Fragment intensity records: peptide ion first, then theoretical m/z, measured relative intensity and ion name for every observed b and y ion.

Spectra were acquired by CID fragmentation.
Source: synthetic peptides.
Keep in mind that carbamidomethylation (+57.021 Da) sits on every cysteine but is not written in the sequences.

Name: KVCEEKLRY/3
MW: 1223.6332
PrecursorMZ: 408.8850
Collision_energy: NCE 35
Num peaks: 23
169.595 1 y2²⁺
182.081 3 y1
226.137 2 y3²⁺
228.171 1 b2
259.126 1 b4²⁺
290.184 17 y4²⁺
323.647 1 b5²⁺
338.182 9 y2
354.706 100 y5²⁺
387.694 1 b6²⁺
388.201 2 b3
419.227 3 y6²⁺
444.236 1 b7²⁺
451.266 32 y3
499.242 48 y7²⁺
517.244 17 b4
548.776 91 y8²⁺
579.361 6 y4
646.286 3 b5
708.404 2 y5
774.381 1 b6
837.446 2 y6
997.477 1 y7

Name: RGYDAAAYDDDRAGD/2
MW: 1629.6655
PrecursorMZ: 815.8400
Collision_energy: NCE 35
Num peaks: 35
262.103 1 y3
353.169 1 b7²⁺
377.193 3 b3
382.146 1 y7²⁺
418.204 48 y4
434.701 1 b8²⁺
492.215 85 b9²⁺
492.220 85 b4
499.197 1 y9²⁺
533.231 89 y5
549.728 1 b10²⁺
563.257 5 b5
570.234 2 y11²⁺
607.241 2 b11²⁺
634.294 7 b6
648.258 52 y6
685.292 24 b12²⁺
705.331 10 b7
709.279 3 y13²⁺
720.811 4 b13²⁺
737.789 5 y14²⁺
749.321 20 b14²⁺
763.285 8 y7
868.395 9 b8
926.349 4 y8
983.422 67 b9
997.386 6 y9
1068.423 4 y10
1098.449 100 b10
1139.460 90 y11
1213.476 37 b11
1254.487 2 y12
1369.577 1 b12
1417.550 2 y13
1474.572 4 y14

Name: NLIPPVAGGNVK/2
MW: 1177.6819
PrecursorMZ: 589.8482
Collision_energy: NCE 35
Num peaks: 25
228.134 6 b2
246.181 1 y2
273.156 1 y6²⁺
322.690 1 y7²⁺
341.218 46 b3
360.224 1 y3
371.216 1 y8²⁺
417.246 1 y4
419.743 25 y9²⁺
438.271 1 b4
474.267 1 y5
476.285 6 y10²⁺
532.827 1 y11²⁺
535.324 1 b5
545.304 1 y6
634.392 1 b6
644.373 1 y7
705.429 1 b7
741.425 1 y8
762.451 1 b8
819.472 1 b9
838.478 100 y9
933.515 1 b10
951.562 6 y10
1032.584 1 b11

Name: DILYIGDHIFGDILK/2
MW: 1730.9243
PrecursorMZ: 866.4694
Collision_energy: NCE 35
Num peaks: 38
260.197 1 y2
342.202 21 b3
373.281 9 y3
403.245 1 y7²⁺
464.232 1 b8²⁺
471.774 1 y8²⁺
488.308 3 y4
505.266 24 b4
520.774 1 b9²⁺
529.287 1 y9²⁺
545.329 12 y5
557.798 4 y10²⁺
594.308 1 b10²⁺
614.340 18 y11²⁺
618.350 8 b5
675.371 2 b6
680.333 4 b12²⁺
692.398 24 y6
695.872 46 y12²⁺
736.875 2 b13²⁺
752.414 52 y13²⁺
790.398 3 b7
793.417 1 b14²⁺
805.482 9 y7
808.956 16 y14²⁺
927.457 9 b8
942.541 24 y8
1040.541 19 b9
1057.568 15 y9
1114.589 100 y10
1187.609 13 b10
1227.673 47 y11
1244.631 5 b11
1359.658 21 b12
1390.737 16 y12
1472.742 13 b13
1503.821 2 y13
1585.826 13 b14

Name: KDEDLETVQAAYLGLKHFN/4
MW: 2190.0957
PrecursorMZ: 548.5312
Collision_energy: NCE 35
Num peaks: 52
182.433 1 y4³⁺
187.090 1 b3²⁺
209.098 1 y3²⁺
239.134 1 y6³⁺
244.129 1 b2
273.145 1 y4²⁺
276.829 1 y7³⁺
280.129 1 y2
301.145 1 b5²⁺
354.863 1 y9³⁺
358.198 1 y6²⁺
365.666 4 b6²⁺
373.172 1 b3
378.542 1 y10³⁺
414.740 1 y7²⁺
416.190 4 b7²⁺
417.188 1 y3
421.228 9 y11³⁺
454.251 7 y12³⁺
465.724 11 b8²⁺
487.933 20 y13³⁺
488.199 20 b4
496.272 3 y8²⁺
529.754 6 b9²⁺
530.947 7 y14³⁺
531.790 19 y9²⁺
565.272 4 b10²⁺
567.309 22 y10²⁺
592.312 1 b16³⁺
600.791 1 b11²⁺
601.283 8 b5
631.338 100 y11²⁺
658.367 2 y5
680.872 13 y12²⁺
682.322 4 b12²⁺
687.021 10 b18³⁺
688.341 2 y18³⁺
715.389 2 y6
730.325 8 b6
731.396 26 y13²⁺
767.375 1 b14²⁺
795.917 3 y14²⁺
823.917 1 b15²⁺
828.473 1 y7
831.373 6 b7
852.459 1 y15²⁺
887.965 1 b16²⁺
930.441 3 b8
956.494 1 b17²⁺
991.536 1 y8
1058.500 1 b9
1062.573 1 y9

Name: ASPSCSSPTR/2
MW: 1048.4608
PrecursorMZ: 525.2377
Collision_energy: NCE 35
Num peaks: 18
159.076 1 b2
175.119 1 y1
274.145 1 y5²⁺
276.167 1 y2
343.161 1 b4
373.219 2 y3
446.203 100 y8²⁺
460.251 3 y4
489.719 4 y9²⁺
503.192 4 b5
547.283 3 y5
590.224 2 b6
677.256 1 b7
707.314 3 y6
774.309 1 b8
794.346 1 y7
875.356 1 b9
891.399 4 y8